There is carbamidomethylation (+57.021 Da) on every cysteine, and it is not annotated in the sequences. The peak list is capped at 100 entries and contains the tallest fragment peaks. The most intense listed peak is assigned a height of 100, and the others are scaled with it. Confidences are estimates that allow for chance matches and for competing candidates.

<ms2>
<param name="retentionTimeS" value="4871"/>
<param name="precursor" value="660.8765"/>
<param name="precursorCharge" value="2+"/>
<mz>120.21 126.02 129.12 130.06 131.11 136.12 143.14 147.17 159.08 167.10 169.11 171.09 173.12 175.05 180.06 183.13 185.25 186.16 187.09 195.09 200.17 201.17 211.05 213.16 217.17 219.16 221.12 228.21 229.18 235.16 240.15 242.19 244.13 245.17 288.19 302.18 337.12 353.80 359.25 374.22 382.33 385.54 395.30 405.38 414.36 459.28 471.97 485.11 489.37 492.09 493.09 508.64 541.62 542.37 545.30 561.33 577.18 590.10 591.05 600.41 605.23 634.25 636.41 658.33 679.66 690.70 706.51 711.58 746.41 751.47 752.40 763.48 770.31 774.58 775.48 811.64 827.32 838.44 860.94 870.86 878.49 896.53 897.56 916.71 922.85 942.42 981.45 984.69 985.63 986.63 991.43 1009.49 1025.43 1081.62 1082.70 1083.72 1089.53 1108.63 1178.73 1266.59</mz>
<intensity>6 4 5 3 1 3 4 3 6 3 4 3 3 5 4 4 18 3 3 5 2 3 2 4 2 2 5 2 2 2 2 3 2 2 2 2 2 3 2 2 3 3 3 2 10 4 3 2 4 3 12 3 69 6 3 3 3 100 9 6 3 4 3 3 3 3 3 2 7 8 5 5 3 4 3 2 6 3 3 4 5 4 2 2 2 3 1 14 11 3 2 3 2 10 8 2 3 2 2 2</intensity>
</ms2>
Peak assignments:
175.05: y1 +R
288.19: y2 +L
359.25: y3 +A
561.33: y5 +MA
774.58: y7 +NV
984.69: y9 +PL
493.09: y9^2
1081.62: y10 +P
541.62: y10^2
590.10: y11^2 +P
143.14: b2 +AA
240.15: b3 +P
985.63: y9+i
1082.70: y10+i
Call: AAPPPLNVMAALR
Reliability: almost certain
Chemical formula: C59H101N17O15S; Theoretical neutral mass: 1319.7384 Da; Mass error: +0.1 ppm; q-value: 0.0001; Protein: Indole-3-glycerol phosphate synthase (trpC, A0QX95); Location: 36-48; Order taken from the database: P5-L6, N7-V8, M9-A10

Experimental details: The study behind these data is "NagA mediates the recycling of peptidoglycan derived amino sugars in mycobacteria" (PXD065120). The sample under study is from Mycolicibacterium smegmatis. The digesting enzyme was trypsin. These spectra were measured on Orbitrap Fusion. Fragment masses are of low resolution, good to about 0.5 m/z.